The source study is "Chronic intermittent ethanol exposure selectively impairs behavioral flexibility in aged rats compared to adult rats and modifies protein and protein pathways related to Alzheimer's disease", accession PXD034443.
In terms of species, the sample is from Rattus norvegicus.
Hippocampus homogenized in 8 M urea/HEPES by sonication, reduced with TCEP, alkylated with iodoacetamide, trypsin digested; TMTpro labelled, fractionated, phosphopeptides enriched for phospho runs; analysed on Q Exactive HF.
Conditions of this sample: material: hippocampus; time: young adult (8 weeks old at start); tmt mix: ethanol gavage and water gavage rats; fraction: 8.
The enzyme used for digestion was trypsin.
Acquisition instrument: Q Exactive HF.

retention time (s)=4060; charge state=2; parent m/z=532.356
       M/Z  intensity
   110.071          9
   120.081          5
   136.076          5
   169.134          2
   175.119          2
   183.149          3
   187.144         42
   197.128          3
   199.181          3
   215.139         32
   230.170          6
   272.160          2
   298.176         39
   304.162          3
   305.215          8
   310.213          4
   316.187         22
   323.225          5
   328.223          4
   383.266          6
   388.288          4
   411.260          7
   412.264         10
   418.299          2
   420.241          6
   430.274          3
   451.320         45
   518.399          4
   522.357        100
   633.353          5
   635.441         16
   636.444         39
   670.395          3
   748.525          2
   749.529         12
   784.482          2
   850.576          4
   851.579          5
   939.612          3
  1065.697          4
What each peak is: 187.144 a2, 197.128 b2-H2O, 215.139 b2, 298.176 b3-H2O, 305.215 intact tag, 310.213 internal-LTL-H2O, 316.187 b3, 328.223 internal-LTL, 411.260 b4-H2O, 451.320 y1, 522.357 y2, 635.441 y3, 748.525 y4
Ranking:
#1 TLTLIAK[TMTpro] (secure, 98%)
Chemical formula: C43[13C]7H91N9[15N]2O13; Explained intensity: 67%; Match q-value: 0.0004